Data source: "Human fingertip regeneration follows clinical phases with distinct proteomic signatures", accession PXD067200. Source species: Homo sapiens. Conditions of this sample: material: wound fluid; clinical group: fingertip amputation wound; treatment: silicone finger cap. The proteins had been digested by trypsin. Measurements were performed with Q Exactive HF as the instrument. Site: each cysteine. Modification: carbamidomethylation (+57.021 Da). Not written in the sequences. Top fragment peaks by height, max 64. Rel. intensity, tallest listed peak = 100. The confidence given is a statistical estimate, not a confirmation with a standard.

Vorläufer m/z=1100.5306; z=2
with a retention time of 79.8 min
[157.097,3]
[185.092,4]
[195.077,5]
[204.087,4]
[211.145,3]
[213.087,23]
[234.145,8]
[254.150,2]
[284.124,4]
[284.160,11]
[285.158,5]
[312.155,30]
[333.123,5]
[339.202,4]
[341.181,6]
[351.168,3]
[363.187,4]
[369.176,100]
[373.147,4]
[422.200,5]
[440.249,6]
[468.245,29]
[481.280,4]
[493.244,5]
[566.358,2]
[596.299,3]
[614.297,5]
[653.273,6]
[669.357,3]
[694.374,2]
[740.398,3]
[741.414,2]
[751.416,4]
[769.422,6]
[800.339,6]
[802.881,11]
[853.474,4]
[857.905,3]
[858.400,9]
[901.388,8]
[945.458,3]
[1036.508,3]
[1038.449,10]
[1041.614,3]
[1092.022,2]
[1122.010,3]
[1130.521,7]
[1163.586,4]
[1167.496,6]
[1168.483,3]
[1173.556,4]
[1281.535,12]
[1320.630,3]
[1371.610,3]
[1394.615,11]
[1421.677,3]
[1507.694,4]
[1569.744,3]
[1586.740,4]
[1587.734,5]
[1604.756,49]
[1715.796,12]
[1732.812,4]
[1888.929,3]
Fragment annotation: 234.145: y2 +SK | 493.244: y5 +AGM | 653.273: y6 +C | 800.339: y7 +F | 901.388: y8 +T | 1038.449: y9 +H | 1167.496: y10 +E | 1281.535: y11 +N | 1394.615: y12 +L | 1507.694: y13 +I | 1604.756: y14 +P | 802.881: y14²⁺ | 1732.812: y15 +Q | 213.087: b2 +(fo)-SP | 312.155: b3 +V | 369.176: b4 +G | 468.245: b5 +V | 596.299: b6 +Q | 1586.740: y14-H2O | 1587.734: y14-NH3 | 1715.796: y15-NH3 | 857.905: y15-H2O²⁺ | 858.400: y15-NH3²⁺ | 195.077: b2-H2O | 351.168: b4-H2O | 185.092: a2 | 284.160: a3 | 341.181: a4 | 440.249: a5 | 1092.022: precursor-NH3²⁺ | 157.097: VG internal | 211.145: PI internal | 254.150: PVG internal | 285.158: GVQ internal | 339.202: QPI internal | 481.280: PVGVQ internal
Candidate sequences:
1. (fo)-SPVGVQPILNEHTFCAGMSK: 0.80
2. S(fo)PVGVQPILNEHTFCAGMSK: 0.10
Too few site-determining ions to place the modification firmly.